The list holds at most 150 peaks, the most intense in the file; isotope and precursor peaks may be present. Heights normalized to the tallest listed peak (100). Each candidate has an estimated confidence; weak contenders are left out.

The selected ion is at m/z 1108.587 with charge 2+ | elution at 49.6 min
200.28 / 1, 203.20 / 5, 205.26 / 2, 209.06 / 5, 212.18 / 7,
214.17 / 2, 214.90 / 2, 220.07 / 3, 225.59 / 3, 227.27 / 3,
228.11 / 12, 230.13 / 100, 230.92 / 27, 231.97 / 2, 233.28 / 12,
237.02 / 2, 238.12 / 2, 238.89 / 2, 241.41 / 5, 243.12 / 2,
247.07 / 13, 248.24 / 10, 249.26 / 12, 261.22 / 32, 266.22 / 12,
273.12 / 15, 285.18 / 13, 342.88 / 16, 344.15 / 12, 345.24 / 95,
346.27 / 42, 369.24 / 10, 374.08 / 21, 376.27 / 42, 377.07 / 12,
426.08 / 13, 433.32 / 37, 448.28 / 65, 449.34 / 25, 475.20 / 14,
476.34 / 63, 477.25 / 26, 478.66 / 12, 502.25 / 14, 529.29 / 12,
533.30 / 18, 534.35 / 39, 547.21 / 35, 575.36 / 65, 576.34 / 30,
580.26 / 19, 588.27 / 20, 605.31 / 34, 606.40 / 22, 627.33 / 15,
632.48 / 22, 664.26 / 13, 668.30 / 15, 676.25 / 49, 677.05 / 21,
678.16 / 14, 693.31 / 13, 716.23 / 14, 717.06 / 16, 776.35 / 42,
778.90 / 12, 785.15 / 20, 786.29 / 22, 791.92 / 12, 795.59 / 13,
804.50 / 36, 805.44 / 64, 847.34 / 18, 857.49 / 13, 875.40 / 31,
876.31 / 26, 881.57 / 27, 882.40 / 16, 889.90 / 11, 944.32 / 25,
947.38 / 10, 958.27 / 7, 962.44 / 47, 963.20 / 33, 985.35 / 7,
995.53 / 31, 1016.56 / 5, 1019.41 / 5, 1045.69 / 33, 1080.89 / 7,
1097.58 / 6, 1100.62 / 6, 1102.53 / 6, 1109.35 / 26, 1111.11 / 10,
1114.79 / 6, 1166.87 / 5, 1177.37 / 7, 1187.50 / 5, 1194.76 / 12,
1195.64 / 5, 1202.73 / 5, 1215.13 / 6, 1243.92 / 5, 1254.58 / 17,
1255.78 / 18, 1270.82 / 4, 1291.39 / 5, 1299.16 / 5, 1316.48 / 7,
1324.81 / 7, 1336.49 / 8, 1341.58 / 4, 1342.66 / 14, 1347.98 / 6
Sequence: [TMT6plex]-DMVTQASPYLFEATGK[TMT6plex] - 0.99
Mods: a TMT 6/10/11-plex tag on the N-terminus and a TMT 6/10/11-plex tag on K16; Explained intensity: 41%; Measured neutral mass: 2215.159 Da; Residues whose order the peaks leave open: P8-L10, F11-E12
Annotated peaks: 345.24 = b1; 575.36 = b3; 448.28 = a2; 476.34 = b2; 676.25 = b4; 962.44 = b7; 376.27 = y1; 534.35 = y3; 433.32 = y2; 804.50 = b5; 547.21 = a3; 605.31 = y4; 875.40 = b6; 576.34 = b3 13C; 881.57 = y6; 477.25 = b2 13C; 786.29 = b5-H2O; 677.05 = b4 13C; 588.27 = y4-NH3; 847.34 = a6; 1254.58 = y9; 882.40 = y6 13C; 857.49 = b6-H2O; 1324.81 = y10-NH3; 1341.58 = y10

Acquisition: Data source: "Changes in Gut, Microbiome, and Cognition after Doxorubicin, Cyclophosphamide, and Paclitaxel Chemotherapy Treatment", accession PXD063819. This sample is of Mus musculus origin. Peptides were produced with trypsin as the protease. Instrument for these spectra: Orbitrap Eclipse. Fragments were measured at unit resolution, so match them within 0.5 m/z.